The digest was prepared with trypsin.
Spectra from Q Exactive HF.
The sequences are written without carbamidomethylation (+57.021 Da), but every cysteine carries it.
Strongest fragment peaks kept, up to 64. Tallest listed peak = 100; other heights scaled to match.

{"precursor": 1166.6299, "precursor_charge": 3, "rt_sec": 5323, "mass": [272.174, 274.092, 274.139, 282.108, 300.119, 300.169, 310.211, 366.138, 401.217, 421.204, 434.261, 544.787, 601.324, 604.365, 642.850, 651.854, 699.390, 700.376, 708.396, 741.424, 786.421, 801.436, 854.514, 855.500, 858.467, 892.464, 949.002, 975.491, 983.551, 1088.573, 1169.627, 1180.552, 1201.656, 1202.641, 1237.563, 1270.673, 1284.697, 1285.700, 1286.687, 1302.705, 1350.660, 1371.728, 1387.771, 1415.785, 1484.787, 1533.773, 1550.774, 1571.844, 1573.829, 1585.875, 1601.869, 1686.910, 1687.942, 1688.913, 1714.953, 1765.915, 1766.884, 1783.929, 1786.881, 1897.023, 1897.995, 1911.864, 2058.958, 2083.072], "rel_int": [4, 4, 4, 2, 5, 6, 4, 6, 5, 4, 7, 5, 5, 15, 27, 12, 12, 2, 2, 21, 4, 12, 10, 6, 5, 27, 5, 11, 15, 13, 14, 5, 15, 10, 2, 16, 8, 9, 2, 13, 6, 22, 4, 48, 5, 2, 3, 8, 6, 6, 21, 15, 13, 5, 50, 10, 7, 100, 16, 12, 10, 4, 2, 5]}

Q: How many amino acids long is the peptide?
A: 30 residues in total.

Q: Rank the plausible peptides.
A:
1. VETVDRFQILTLWLPDSLTTWEIHGLSLSK: near certain, 99%

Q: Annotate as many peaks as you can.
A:
y4: 434.261
y6 +GL: 604.365
y7 +H: 741.424
y8 +I: 854.514
y9 +E: 983.551
y10 +W: 1169.627
y11 +T: 1270.673
y12 +T: 1371.728
y14 +SL: 1571.844
y14 2+: 786.421
y16 +PD: 1783.929
y16 2+: 892.464
y17 +L: 1897.023
y17 2+: 949.002
y18 +W: 2083.072
b8: 975.491
b9 +I: 1088.573
b9 2+: 544.787
b10 +L: 1201.656
b10 2+: 601.324
b11 +T: 1302.705
b11 2+: 651.854
b12 +L: 1415.785
b12 2+: 708.396
b13 +W: 1601.869
b13 2+: 801.436
b14 +L: 1714.953
y16-H2O: 1765.915
y16-NH3: 1766.884
b11-H2O: 1284.697
b11-H2O 2+: 642.850
b12-H2O 2+: 699.390
internal LW-CO: 272.174
internal PDS-H2O: 282.108
internal PDS: 300.119
internal LW: 300.169
internal TLW: 401.217
b11-H2O isotope: 1285.700